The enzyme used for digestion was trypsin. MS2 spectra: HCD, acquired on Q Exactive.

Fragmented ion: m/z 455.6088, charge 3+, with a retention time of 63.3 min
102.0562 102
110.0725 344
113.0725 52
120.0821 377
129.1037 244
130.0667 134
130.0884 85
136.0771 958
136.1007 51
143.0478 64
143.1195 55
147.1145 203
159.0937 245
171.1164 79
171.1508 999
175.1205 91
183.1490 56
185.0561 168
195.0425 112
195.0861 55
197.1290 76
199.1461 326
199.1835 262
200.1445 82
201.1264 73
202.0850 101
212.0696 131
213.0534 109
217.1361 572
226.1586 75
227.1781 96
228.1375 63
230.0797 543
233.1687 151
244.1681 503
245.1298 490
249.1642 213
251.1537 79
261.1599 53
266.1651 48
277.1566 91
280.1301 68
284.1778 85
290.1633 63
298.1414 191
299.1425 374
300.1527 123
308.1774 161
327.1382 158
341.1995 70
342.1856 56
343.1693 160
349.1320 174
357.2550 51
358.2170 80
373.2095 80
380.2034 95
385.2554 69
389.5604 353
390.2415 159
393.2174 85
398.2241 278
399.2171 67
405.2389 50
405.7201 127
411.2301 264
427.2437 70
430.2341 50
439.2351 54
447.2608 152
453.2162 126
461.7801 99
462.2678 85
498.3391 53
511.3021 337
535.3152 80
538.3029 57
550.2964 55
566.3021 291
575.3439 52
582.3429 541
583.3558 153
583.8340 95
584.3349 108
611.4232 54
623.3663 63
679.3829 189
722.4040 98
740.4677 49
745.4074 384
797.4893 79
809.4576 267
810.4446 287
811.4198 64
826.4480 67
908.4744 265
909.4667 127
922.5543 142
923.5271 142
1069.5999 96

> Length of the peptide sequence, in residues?
It has 12 residues.

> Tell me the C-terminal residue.
Lysine (K)

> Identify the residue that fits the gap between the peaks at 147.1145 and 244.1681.
The spacing comes out at 97.0536. That corresponds to proline (P), residue mass 97.0528.

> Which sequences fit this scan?
VVPFISVEHIPK (confidence 99%)

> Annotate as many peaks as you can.
102.0562 (imm E), 110.0725 (imm H), 120.0821 (imm F), 129.1037 (y1-H2O+), 130.0884 (y1-NH3+), 147.1145 (y1+), 171.1508 (a2+), 199.1461 (b2+), 226.1586 (y2-H2O+), 244.1681 (y2+), 357.2550 (y3+), 358.2170 (PFI internal), 389.5604 (y10+++), 405.2389 (y7++), 453.2162 (SVEH internal), 461.7801 (y8++), 535.3152 (y9++), 583.8340 (y10++), 584.3349 (y10++ isotope), 623.3663 (y5+), 809.4576 (y7+), 922.5543 (y8+), 1069.5999 (y9+)